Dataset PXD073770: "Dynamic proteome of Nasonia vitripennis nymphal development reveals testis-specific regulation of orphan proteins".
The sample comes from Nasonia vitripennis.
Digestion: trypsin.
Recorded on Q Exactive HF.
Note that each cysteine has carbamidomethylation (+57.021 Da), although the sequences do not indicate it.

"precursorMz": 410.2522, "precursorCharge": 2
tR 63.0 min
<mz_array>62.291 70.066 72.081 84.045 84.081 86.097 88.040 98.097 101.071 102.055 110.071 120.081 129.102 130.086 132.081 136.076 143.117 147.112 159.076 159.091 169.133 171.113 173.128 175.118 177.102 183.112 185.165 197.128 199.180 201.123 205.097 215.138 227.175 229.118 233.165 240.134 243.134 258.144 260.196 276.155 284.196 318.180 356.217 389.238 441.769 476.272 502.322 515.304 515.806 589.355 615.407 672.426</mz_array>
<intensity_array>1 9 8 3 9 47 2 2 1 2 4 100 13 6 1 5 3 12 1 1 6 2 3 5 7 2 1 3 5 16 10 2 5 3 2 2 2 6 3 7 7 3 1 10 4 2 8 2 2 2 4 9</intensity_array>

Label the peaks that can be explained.
- imm. E-H2O, 84.05
- imm. K-NH3, 84.08
- imm. L/I, 86.10
- imm. E, 102.06
- imm. F, 120.08
- y1-H2O, 129.10
- y1-NH3, 130.09
- internal GL-CO, 143.12
- y1, 147.11
- internal GL, 171.11
- a2, 177.10
- internal LL-CO, 199.18
- b2, 205.10
- internal LE-CO, 215.14
- internal LL, 227.18
- internal LE, 243.13
- y2-H2O, 258.14
- y2, 276.16
- internal GLL, 284.20
- b3, 318.18
- internal LLE, 356.22
- y3, 389.24
- y4, 502.32
- y5, 615.41
- y6, 672.43

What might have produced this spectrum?
FGLLLEK
Confidence: 0.99
Alternative assignments: none found

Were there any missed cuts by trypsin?
None were missed.